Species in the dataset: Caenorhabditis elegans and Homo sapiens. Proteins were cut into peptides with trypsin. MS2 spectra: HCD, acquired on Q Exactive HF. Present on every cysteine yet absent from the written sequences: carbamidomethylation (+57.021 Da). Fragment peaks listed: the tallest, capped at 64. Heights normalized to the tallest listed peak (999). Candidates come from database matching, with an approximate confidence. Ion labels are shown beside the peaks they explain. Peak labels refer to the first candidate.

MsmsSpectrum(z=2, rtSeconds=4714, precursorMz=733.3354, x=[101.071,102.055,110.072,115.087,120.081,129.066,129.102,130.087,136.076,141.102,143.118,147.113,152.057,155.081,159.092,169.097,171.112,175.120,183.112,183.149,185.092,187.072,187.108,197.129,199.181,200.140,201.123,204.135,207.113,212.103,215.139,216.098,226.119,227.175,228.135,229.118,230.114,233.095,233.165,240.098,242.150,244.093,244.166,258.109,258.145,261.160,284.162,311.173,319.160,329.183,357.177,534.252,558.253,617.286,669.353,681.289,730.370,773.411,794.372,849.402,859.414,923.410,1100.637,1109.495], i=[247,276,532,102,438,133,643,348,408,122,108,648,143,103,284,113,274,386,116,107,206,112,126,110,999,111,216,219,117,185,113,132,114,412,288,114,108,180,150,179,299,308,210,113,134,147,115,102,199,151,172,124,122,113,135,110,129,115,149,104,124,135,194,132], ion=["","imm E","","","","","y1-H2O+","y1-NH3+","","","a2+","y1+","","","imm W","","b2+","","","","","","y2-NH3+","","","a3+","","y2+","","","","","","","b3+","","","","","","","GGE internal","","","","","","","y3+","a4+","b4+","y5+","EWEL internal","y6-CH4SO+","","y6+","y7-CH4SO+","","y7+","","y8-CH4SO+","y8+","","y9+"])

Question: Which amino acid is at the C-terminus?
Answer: K = lysine.

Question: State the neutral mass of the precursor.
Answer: From (m/z − 1.00728) × 2 we get 1464.656 Da.

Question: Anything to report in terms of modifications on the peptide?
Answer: Yes. On the peptide: oxidation on M8.

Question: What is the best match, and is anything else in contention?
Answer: IGGEWELM[Oxidation]NTDGK (secure, 99%)

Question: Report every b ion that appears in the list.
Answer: b2, b3 and b4.

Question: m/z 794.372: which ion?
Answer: You are looking at y7+ at m/z 794.372, which corresponds to the last 7 residues (LMNTDGK), charge 1+.

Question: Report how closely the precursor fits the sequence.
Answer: +0.5 ppm, based on a calculated m/z of 733.3350.